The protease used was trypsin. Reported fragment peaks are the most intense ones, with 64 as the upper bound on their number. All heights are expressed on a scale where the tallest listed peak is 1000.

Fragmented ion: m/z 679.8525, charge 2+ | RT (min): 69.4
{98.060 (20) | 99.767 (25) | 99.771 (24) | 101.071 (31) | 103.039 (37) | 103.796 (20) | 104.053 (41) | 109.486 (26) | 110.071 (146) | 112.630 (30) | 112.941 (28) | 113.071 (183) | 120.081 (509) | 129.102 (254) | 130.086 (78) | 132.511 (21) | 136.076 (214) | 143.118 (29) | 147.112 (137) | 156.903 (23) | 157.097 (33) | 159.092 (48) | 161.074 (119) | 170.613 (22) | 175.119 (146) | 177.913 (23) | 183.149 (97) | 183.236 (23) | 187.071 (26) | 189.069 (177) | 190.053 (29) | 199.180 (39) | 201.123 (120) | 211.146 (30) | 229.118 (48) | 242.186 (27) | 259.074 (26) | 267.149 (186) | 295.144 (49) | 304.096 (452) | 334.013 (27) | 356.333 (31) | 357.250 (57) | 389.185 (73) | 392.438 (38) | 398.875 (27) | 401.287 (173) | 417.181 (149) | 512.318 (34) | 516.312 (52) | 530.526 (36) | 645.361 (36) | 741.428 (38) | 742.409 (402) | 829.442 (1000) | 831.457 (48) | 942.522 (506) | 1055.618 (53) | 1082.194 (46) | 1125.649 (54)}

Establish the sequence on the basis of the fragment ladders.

Precursor record: m/z 679.8525 | charge 2+ | neutral mass 1357.690 Da.

Start at 19.018 (water plus a proton) and follow the y series from the C-terminus:
y1 175.119: +156.101 = R
y3 401.287: +226.168 = possibly L/I + L/I
y4 516.312: +115.025 = D
y5 645.361: +129.049 = E
y6 742.409: +97.048 = P
y7 829.442: +87.033 = S
y8 942.522: +113.080 = L/I
y9 1055.618: +113.096 = L/I
Spacing between the final y ion and MH+: 303.08 = an unassigned stretch

b series, N-terminal residue first, counted from a proton (1.007):
b2 189.069: +188.062 = a gap that could be G + M, or S + T
b3 304.096: +115.027 = D
b4 417.181: +113.085 = L/I

So far the sequence reads {188.062}DLLSPED{226.168}R, with masses in place of the unread parts. Each L may be isoleucine.

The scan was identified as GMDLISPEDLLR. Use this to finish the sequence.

GM weighs 188.062, for the gap of 188.062.
LL weighs 226.168, for the gap of 226.168.
The peptide's calculated mass is 1357.691 Da.

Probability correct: 99%
Fragment matches: imm. M = 104.05; a2 = 161.07; y1 = 175.12; b2 = 189.07; int(IS) = 201.12; int(DL) = 229.12; b3 = 304.10; a4 = 389.19; y3 = 401.29; b4 = 417.18; y4 = 516.31; y5 = 645.36; y6 = 742.41; y7 = 829.44; y8 = 942.52; y9 = 1055.62